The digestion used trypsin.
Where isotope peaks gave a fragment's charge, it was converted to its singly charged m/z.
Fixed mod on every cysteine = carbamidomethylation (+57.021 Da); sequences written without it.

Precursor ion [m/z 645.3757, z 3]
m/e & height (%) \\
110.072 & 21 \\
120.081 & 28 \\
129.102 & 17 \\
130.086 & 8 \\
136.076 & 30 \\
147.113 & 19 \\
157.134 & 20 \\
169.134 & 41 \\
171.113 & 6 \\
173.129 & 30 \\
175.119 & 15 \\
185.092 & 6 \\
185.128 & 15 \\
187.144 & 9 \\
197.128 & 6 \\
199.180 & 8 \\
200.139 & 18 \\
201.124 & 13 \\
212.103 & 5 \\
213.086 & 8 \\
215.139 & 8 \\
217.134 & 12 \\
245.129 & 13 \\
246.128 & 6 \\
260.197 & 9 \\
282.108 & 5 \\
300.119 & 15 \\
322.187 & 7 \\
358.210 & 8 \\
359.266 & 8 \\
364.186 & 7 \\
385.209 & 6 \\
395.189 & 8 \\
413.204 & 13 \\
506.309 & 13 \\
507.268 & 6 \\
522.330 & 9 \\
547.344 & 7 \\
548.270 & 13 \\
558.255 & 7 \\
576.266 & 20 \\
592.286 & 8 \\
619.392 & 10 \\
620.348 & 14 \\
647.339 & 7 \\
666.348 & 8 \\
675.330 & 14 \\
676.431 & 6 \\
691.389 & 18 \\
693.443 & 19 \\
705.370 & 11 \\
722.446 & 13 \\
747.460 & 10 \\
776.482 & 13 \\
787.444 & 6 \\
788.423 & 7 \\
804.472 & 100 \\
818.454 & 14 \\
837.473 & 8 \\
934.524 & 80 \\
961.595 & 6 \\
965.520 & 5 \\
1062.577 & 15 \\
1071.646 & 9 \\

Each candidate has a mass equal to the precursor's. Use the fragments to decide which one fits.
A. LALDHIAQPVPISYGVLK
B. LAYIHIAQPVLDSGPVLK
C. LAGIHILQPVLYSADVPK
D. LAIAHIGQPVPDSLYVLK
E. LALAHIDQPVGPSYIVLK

LAIAHIGQPVPDSLYVLK, labeled D. b and y ions with a match: 5 for A, 5 for B, 2 for C, 12 for D and 8 for E.

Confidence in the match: 0.99
Ion assignments:
mz,ion
804.472,b8
934.524,y8
169.134,internal-PV-CO
136.076,imm. Y
173.129,internal-SL-CO
110.072,imm. H
576.266,internal-PDSLY
157.134,a2
147.113,y1
129.102,y1-H2O
185.128,b2
300.119,internal-PDS
201.124,internal-SL
776.482,a8
413.204,internal-PDSL
722.446,y6
506.309,b5
619.392,b6
522.330,y4
260.197,y2
213.086,internal-PD
130.086,y1-NH3
837.473,y7
359.266,y3
364.186,internal-SLY
322.187,internal-IAH
788.423,b15(2+)
171.113,internal-IG
197.128,internal-PV
185.092,internal-PD-CO
787.444,b8-NH3
282.108,internal-PDS-H2O